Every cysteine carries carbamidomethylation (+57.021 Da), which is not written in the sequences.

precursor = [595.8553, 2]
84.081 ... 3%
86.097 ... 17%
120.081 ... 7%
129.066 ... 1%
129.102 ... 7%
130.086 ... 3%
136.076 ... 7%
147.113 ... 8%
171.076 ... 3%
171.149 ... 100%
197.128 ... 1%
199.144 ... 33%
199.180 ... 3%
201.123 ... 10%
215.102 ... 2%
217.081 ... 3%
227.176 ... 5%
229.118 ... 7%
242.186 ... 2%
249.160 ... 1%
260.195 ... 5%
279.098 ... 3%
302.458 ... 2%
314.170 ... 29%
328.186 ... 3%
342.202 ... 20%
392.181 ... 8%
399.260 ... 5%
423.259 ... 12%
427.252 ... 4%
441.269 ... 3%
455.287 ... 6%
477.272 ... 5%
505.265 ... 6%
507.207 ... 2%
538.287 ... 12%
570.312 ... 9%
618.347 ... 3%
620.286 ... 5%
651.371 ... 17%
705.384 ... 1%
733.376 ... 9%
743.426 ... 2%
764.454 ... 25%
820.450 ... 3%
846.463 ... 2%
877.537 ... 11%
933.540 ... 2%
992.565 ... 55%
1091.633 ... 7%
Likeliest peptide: VVDILLDYIK (confidence 99%)
Modifications: none
Calculated monoisotopic mass: 1189.6958 Da
Share of listed intensity explained: 88%
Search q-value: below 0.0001
Assignments: 147.113 = y1 | 260.195 = y2 | 423.259 = y3 | 538.287 = y4 | 651.371 = y5 | 764.454 = y6 | 877.537 = y7 | 992.565 = y8 | 1091.633 = y9 | 199.144 = b2 | 314.170 = b3 | 427.252 = b4 | 129.102 = y1-H2O | 130.086 = y1-NH3 | 242.186 = y2-H2O | 171.149 = a2 | 399.260 = a4 | 199.180 = int. IL-CO | 201.123 = int. DI-CO | 215.102 = int. VD | 227.176 = int. IL | 229.118 = int. DI | 279.098 = int. DY | 328.186 = int. VDI | 342.202 = int. DIL | 392.181 = int. LDY | 441.269 = int. VDIL | 455.287 = int. DILL | 505.265 = int. LLDY | 84.081 = imm. K-NH3 | 86.097 = imm. L/I | 136.076 = imm. Y

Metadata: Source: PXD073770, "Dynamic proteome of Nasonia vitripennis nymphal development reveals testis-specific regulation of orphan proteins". Sample species: Nasonia vitripennis. Digestion enzyme: trypsin. The data come from Q Exactive HF.